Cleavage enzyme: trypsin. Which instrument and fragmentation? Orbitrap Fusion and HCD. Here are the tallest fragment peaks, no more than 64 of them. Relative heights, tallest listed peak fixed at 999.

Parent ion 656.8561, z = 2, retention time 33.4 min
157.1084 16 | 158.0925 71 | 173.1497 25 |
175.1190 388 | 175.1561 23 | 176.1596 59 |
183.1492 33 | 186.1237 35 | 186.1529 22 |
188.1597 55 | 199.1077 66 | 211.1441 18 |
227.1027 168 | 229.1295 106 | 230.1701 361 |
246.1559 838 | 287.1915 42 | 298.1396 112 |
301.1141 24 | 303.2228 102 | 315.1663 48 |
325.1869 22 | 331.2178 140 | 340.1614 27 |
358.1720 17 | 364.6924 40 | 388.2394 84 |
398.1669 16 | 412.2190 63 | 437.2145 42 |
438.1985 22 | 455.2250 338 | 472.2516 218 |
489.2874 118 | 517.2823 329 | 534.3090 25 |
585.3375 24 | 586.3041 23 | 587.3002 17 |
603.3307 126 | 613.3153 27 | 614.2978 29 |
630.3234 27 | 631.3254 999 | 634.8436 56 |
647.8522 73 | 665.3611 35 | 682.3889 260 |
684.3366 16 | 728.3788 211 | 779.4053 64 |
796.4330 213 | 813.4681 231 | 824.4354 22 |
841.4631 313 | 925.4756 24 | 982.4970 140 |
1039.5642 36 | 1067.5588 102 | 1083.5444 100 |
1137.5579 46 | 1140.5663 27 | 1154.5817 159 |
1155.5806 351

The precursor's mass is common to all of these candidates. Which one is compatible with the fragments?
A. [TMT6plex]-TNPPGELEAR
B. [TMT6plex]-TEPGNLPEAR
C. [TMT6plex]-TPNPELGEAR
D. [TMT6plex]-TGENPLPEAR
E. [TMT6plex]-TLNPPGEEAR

The answer is D, [TMT6plex]-TGENPLPEAR.

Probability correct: 0.99
Annotated peaks: 157.11 = y1-H2O; 158.09 = y1-NH3; 175.12 = y1; 183.15 = internal-PL-CO; 199.11 = internal-PE-CO; 211.14 = internal-PL; 227.10 = internal-PE; 229.13 = y2-NH3; 230.17 = whole tag; 246.16 = y2; 298.14 = internal-PEA; 301.11 = internal-GEN; 303.22 = a1; 325.19 = internal-NPL; 331.22 = b1; 358.17 = y3-NH3; 388.24 = b2; 398.17 = internal-GENP; 455.23 = y4-NH3; 472.25 = y4; 489.29 = a3; 517.28 = b3; 585.34 = y5; 603.33 = a4; 613.32 = b4-H2O; 614.30 = b4-NH3; 631.33 = b4; 647.85 = precursor-H2O(2+); 665.36 = y6-NH3; 682.39 = y6; 728.38 = b5; 779.41 = y7-NH3; 796.43 = y7; 813.47 = a6; 824.44 = b6-NH3; 841.46 = b6; 925.48 = y8; 982.50 = y9; 1039.56 = a8; 1067.56 = b8